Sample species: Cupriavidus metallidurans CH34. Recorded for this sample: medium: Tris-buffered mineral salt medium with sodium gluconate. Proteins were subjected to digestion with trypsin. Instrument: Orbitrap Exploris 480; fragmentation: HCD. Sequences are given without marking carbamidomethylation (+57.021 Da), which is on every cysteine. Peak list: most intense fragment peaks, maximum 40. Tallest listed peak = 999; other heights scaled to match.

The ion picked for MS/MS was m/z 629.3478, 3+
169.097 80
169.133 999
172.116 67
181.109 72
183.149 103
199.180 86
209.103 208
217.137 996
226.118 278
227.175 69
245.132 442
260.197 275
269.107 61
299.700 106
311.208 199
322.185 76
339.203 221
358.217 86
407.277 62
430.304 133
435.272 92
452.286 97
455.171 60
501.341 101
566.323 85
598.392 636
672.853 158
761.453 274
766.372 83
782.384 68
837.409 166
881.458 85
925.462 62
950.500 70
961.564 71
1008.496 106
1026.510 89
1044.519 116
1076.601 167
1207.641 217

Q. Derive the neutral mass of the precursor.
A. Neutral mass = 3 × (m/z − 1.00728) = 1885.022 Da.

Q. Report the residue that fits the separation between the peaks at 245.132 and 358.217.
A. Observed difference: 113.085. Matching residue: leucine or isoleucine (L/I). Residue mass: 113.084.

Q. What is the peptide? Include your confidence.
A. IMLIAHMDTVYPAGILK
Posterior probability: 99%

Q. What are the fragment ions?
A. 169.10 [internal PA]; 181.11 [internal AH-CO]; 199.18 [internal LI-CO]; 209.10 [internal AH]; 217.14 [a2+]; 226.12 [internal PAG]; 227.18 [internal LI]; 245.13 [b2+]; 260.20 [y2+]; 269.11 [internal HM]; 299.70 [y6++]; 322.19 [internal IAH]; 339.20 [internal PAGI]; 358.22 [b3+]; 430.30 [y4+]; 435.27 [internal LIAH]; 452.29 [internal PAGIL]; 455.17 [internal AHMD]; 501.34 [y5+]; 598.39 [y6+]; 672.85 [y12++]; 761.45 [y7+]; 925.46 [b8+]; 961.56 [y9+]; 1008.50 [b9-H2O+]; 1026.51 [b9+]; 1076.60 [y10+]; 1207.64 [y11+]

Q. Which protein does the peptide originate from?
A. Glutamate carboxypeptidase, metallopeptidase (Rmet_4870, Q1LDP4), residues 104 to 120.

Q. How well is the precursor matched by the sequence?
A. Theoretical m/z = 629.3475, thus error = +0.5 ppm.

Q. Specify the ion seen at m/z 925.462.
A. Ion: b8+. m/z: 925.462. Corresponds to the first 8 residues (IMLIAHMD), charge 1+.

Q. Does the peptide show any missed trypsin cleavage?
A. There are none.